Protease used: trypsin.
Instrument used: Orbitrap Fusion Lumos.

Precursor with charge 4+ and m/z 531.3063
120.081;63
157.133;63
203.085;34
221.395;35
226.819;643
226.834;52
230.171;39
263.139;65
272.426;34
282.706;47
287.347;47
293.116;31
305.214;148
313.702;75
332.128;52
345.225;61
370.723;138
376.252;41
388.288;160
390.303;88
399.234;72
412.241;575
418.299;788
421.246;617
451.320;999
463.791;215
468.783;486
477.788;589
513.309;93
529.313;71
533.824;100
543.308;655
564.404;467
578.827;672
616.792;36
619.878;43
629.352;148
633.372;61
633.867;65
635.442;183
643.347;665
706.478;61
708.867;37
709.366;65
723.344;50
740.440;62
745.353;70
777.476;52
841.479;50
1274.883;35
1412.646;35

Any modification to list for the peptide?
Yes, it carries a TMTpro tag on the N-terminus and a TMTpro tag on K14.

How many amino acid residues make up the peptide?
Its length is 14 residues.

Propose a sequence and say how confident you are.
(+304.21)-AHLNTLMAEMAALK(+304.21)
Certainty: 0.99

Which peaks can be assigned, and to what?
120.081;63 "?"
157.133;63 "?"
203.085;34 "int(MA)"
221.395;35 "?"
226.819;643 "?"
226.834;52 "?"
230.171;39 "?"
263.139;65 "?"
272.426;34 "?"
282.706;47 "y2(2+)"
287.347;47 "?"
293.116;31 "?"
305.214;148 "tag ion"
313.702;75 "b3(2+)"
332.128;52 "int(MAE)"
345.225;61 "?"
370.723;138 "b4(2+)"
376.252;41 "b1"
388.288;160 "?"
390.303;88 "?"
399.234;72 "?"
412.241;575 "b5-18(2+)"
418.299;788 "?"
421.246;617 "b5(2+)"
451.320;999 "y1"
463.791;215 "?"
468.783;486 "b6-18(2+)"
477.788;589 "b6(2+)"
513.309;93 "b2"
529.313;71 "?"
533.824;100 "?"
543.308;655 "b7(2+)"
564.404;467 "y2"
578.827;672 "b8(2+)"
616.792;36 "?"
619.878;43 "?"
629.352;148 "?"
633.372;61 "?"
633.867;65 "?"
635.442;183 "y3"
643.347;665 "b9(2+)"
706.478;61 "y4"
708.867;37 "b10(2+)"
709.366;65 "?"
723.344;50 "?"
740.440;62 "b4"
745.353;70 "?"
777.476;52 "?"
841.479;50 "b5"
1274.883;35 "?"
1412.646;35 "?"

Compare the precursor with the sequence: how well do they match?
Against the calculated m/z of 531.3057, the error is +1.2 ppm.

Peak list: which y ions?
y1, y2, y3 and y4.

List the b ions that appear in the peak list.
b1, b2, b3, b4, b5, b6, b7, b8, b9 and b10.

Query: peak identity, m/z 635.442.
That peak, m/z 635.442, is y3: the last 3 residues (ALK), charge 1+.